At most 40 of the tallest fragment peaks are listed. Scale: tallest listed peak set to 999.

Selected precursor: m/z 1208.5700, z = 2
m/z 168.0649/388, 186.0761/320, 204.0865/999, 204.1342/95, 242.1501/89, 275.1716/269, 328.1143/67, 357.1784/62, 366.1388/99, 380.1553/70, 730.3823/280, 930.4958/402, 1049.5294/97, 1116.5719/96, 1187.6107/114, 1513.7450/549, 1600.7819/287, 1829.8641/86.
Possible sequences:
1. LQDTETQSPDNAWSLNNNIAGK (0.99)
Modifications: none | Monoisotopic mass: 2415.1302 Da | Bonds covered: 11 of 21 | Protein match: MACPF domain-containing protein (DPMN_076564, A0A9D3YNB1)
Fragment ions: 204.1342 is y2, 242.1501 is b2, 275.1716 is y3, 357.1784 is b3, 730.3823 is y7, 930.4958 is y9, 1116.5719 is y10, 1187.6107 is y11, 1513.7450 is y14, 1600.7819 is y15, 1829.8641 is y17

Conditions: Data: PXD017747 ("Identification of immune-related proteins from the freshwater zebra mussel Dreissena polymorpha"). Source species: Dreissena polymorpha. The digesting enzyme was trypsin. Source instrument: Q Exactive HF.